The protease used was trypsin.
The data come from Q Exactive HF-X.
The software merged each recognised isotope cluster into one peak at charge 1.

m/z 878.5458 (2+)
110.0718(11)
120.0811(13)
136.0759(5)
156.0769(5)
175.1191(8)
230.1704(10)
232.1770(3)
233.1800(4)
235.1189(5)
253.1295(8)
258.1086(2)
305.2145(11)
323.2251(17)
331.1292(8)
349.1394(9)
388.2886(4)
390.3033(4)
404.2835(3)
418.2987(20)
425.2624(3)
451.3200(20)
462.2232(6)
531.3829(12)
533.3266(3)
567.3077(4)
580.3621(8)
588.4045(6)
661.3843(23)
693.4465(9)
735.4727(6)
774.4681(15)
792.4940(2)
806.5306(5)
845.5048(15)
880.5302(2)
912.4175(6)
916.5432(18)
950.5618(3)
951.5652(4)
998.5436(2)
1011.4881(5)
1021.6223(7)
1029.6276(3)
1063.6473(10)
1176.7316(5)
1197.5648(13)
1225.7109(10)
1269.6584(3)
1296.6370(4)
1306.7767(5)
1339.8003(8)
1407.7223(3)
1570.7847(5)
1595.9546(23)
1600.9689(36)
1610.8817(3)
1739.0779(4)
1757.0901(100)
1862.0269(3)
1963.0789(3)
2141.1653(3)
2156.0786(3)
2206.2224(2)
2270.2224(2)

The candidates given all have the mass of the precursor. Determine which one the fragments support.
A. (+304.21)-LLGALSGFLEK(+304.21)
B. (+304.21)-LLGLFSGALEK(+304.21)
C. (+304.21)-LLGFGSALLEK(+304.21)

Pick C, (+304.21)-LLGFGSALLEK(+304.21). Matched b and y ions stand at 9 for A, 9 for B and 14 for C.

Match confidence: 99%
Assigned peaks: 120.08 [F immonium] | 305.21 [cleaved tag] | 390.30 [a1] | 418.30 [b1] | 451.32 [y1] | 531.38 [b2] | 580.36 [y2] | 588.40 [b3] | 661.38 [y10-NH3²⁺] | 693.45 [y3] | 735.47 [b4] | 792.49 [b5] | 806.53 [y4] | 950.56 [b7] | 1021.62 [y7] | 1063.65 [b8] | 1176.73 [b9] | 1225.71 [y9]